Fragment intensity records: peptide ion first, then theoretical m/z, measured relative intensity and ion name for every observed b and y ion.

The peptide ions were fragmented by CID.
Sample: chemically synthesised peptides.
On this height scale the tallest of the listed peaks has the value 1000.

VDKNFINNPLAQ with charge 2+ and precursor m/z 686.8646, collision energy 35
215.103:7 [b2]
218.114:121 [y2]
331.198:19 [y3]
343.198:41 [b3]
359.200:5 [b6²⁺]
428.250:705 [y4]
457.241:103 [b4]
473.243:1 [b8²⁺]
521.769:23 [b9²⁺]
542.293:450 [y5]
578.311:120 [b10²⁺]
579.817:92 [y10²⁺]
604.309:450 [b5]
613.830:593 [b11²⁺]
637.330:15 [y11²⁺]
656.336:846 [y6]
717.393:1000 [b6]
769.420:356 [y7]
831.436:549 [b7]
916.489:120 [y8]
945.479:674 [b8]
1030.532:114 [y9]
1042.532:52 [b9]
1155.616:610 [b10]
1158.627:39 [y10]
1226.653:702 [b11]
1273.654:3 [y11]

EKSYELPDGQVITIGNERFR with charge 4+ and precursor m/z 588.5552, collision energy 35
173.092:3 [b3²⁺]
175.119:4 [y1]
203.115:1 [y4³⁺]
239.648:3 [y3²⁺]
241.130:2 [y5³⁺]
258.145:4 [b2]
297.831:3 [y7³⁺]
304.169:1 [y4²⁺]
319.145:1 [b5²⁺]
322.187:5 [y2]
331.514:5 [y8³⁺]
345.177:12 [b3]
361.191:3 [y5²⁺]
369.209:39 [y9³⁺]
375.687:88 [b6²⁺]
389.701:56 [y6²⁺]
402.231:44 [y10³⁺]
424.213:31 [b7²⁺]
444.918:20 [y11³⁺]
446.243:67 [y7²⁺]
478.288:7 [y3]
481.727:10 [b8²⁺]
496.767:300 [y8²⁺]
502.267:17 [y13³⁺]
508.240:12 [b4]
510.238:38 [b9²⁺]
553.309:797 [y9²⁺]
572.313:177 [y15³⁺]
574.267:91 [b10²⁺]
602.844:225 [y10²⁺]
607.331:13 [y4]
623.801:108 [b11²⁺]
637.283:96 [b5]
666.873:73 [y11²⁺]
677.344:17 [b18³⁺]
680.343:43 [b12²⁺]
695.383:134 [y12²⁺]
698.692:44 [y18³⁺]
721.374:21 [y5]
726.367:9 [b19³⁺]
730.867:6 [b13²⁺]
741.390:19 [y19³⁺]
750.367:354 [b6]
752.897:135 [y13²⁺]
778.395:12 [y6]
787.409:13 [b14²⁺]
801.423:1000 [y14²⁺]
847.420:4 [b7]
857.965:22 [y15²⁺]
872.941:4 [b16²⁺]
891.480:5 [y7]
922.487:9 [y16²⁺]
937.463:1 [b17²⁺]
962.447:15 [b8]
992.527:2 [y8]
1015.513:1 [b18²⁺]
1019.468:8 [b9]
1047.534:2 [y18²⁺]
1111.582:9 [y19²⁺]
1147.527:7 [b10]
1246.595:3 [b11]
1332.738:1 [y11]

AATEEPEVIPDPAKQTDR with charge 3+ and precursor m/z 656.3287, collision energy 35
175.119:1 [y1]
244.129:19 [b3]
260.130:2 [y4²⁺]
290.146:3 [y2]
324.177:12 [y5²⁺]
373.172:11 [b4]
391.194:14 [y3]
408.222:146 [y7²⁺]
502.214:89 [b5]
514.262:121 [y9²⁺]
519.252:22 [y4]
570.804:62 [y10²⁺]
599.267:45 [b6]
620.338:58 [y11²⁺]
647.347:235 [y5]
684.859:26 [y12²⁺]
718.384:10 [y6]
728.310:18 [b7]
733.386:1000 [y13²⁺]
788.896:21 [b15²⁺]
797.907:283 [y14²⁺]
815.437:13 [y7]
827.378:30 [b8]
839.420:6 [b16²⁺]
862.429:161 [y15²⁺]
896.934:16 [b17²⁺]
912.952:226 [y16²⁺]
940.462:25 [b9]
948.471:2 [y17²⁺]
1027.517:25 [y9]
1037.515:5 [b10]
1140.601:1 [y10]
1152.542:5 [b11]
1320.632:1 [b13]
1448.727:1 [b14]

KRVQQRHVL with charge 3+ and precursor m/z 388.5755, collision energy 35
132.102:92 [y1]
192.640:8 [b3²⁺]
231.170:230 [y2]
256.669:18 [b4²⁺]
262.669:9 [y4²⁺]
285.203:3 [b2]
326.698:11 [y5²⁺]
384.272:6 [b3]
390.727:14 [y6²⁺]
398.749:49 [b6²⁺]
440.262:54 [y7²⁺]
467.278:888 [b7²⁺]
512.330:2 [b4]
516.812:1000 [b8²⁺]
524.330:55 [y4]
640.389:6 [b5]
652.389:14 [y5]
780.448:17 [y6]
796.490:9 [b6]

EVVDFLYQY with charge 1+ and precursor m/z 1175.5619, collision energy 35
443.214:23 [b4]
473.203:68 [y3]
586.287:90 [y4]
590.282:99 [b5]
703.366:384 [b6]
733.356:60 [y5]
848.383:276 [y6]
866.429:681 [b7]
947.451:72 [y7]
994.488:1000 [b8]
1046.519:10 [y8]

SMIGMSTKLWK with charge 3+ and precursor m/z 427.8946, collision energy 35
147.113:2 [y1]
167.100:1 [y2²⁺]
219.080:83 [b2]
332.164:15 [b3]
333.192:5 [y2]
338.213:2 [y5²⁺]
389.185:5 [b4]
418.704:22 [b8²⁺]
446.276:3 [y3]
447.249:8 [y7²⁺]
475.760:190 [y8²⁺]
520.226:3 [b5]
532.302:1000 [y9²⁺]
568.286:5 [b10²⁺]
574.371:1 [y4]
597.822:17 [y10²⁺]
607.258:2 [b6]
675.419:1 [y5]
708.305:1 [b7]
762.451:2 [y6]
836.400:1 [b8]
893.491:1 [y7]
949.485:1 [b9]
950.513:1 [y8]

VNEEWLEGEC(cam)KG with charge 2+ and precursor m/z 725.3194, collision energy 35
204.134:8 [y2]
214.119:53 [b2]
340.139:6 [y6²⁺]
343.161:117 [b3]
364.165:279 [y3]
472.204:176 [b4]
489.721:9 [y8²⁺]
493.208:99 [y4]
550.229:1000 [y5]
554.242:3 [y9²⁺]
618.764:58 [y10²⁺]
658.283:288 [b5]
675.785:138 [y11²⁺]
679.272:778 [y6]
687.803:30 [b11²⁺]
771.367:335 [b6]
792.356:663 [y7]
900.410:505 [b7]
957.431:76 [b8]
978.435:704 [y8]
1086.474:223 [b9]
1107.478:324 [y9]
1236.520:356 [y10]
1246.505:145 [b10]
1350.563:32 [y11]
1374.599:1 [b11]